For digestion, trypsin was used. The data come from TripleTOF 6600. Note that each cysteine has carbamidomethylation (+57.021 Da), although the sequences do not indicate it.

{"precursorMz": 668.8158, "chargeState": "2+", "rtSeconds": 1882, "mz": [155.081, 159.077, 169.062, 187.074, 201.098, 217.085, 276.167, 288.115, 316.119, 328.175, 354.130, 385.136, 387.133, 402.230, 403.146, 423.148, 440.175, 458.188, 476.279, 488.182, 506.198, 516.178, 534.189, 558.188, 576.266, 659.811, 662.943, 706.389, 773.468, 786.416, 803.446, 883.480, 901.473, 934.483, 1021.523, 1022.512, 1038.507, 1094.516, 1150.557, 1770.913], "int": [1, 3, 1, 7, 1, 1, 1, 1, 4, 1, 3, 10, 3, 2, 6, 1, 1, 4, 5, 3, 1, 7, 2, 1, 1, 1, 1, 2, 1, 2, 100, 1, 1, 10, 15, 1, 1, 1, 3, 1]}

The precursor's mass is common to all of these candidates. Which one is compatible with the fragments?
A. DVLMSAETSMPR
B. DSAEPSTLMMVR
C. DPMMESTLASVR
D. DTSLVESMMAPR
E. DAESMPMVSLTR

DAESMPMVSLTR, listed as E. Matches among the b and y ions: 0 for A, 2 for B, 0 for C, 1 for D and 12 for E.

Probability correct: 99%
Labelled peaks:
276.167	y2
476.279	y4
706.389	y6
803.446	y7
402.230	y7 2+
934.483	y8
1021.523	y9
1150.557	y10
187.074	b2
316.119	b3
403.146	b4
534.189	b5
786.416	y7-NH3
169.062	b2-H2O
385.136	b4-H2O
516.178	b5-H2O
159.077	a2
288.115	a3
659.811	parent-H2O 2+